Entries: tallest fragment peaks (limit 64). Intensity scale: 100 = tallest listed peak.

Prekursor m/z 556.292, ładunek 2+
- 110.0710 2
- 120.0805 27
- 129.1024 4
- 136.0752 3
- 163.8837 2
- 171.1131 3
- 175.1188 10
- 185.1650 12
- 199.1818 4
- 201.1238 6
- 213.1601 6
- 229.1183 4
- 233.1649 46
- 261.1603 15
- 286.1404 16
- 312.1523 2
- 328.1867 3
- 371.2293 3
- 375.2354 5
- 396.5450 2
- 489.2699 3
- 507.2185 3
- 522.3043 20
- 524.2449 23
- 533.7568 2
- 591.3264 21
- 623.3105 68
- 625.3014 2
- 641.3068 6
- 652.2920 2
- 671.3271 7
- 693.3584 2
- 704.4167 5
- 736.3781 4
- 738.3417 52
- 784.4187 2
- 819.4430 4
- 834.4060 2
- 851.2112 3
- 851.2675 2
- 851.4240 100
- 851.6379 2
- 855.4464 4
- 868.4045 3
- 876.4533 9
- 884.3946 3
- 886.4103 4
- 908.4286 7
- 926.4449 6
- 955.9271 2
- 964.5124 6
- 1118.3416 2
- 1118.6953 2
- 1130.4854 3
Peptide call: FIIDVGYER
Estimated confidence: 0.99
Modified residues: none
Formula: C52H78N12O15
Monoisotopic mass: 1110.5710 Da
Share of listed intensity explained: 66%
Cleavages seen: 6 of 8
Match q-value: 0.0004
From protein: Actin related protein 3B (Actr3b, A0ABK0LJX9)
Taxon: Rattus norvegicus
Precursor neutral mass: 1110.569 Da
Stretches of unproven order: G6-E8
Fragment matches: immonium F (120.0805), immonium Y (136.0752), y1+ (175.1188), int. ID-CO (201.1238), int. ID (229.1183), a2+ (233.1649), b2+ (261.1603), int. IDV (328.1867), b4+ (489.2699), y4-NH3+ (507.2185), y4+ (524.2449), y5+ (623.3105), y6+ (738.3417), y7-NH3+ (834.4060), y7+ (851.4240), y8+ (964.5124)

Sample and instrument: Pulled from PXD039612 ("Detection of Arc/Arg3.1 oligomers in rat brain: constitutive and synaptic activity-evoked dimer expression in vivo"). The analysed material came from Rattus norvegicus. Protein cleavage by trypsin. Tandem mass spectra were obtained on Orbitrap Exploris 480 by means of HCD fragmentation.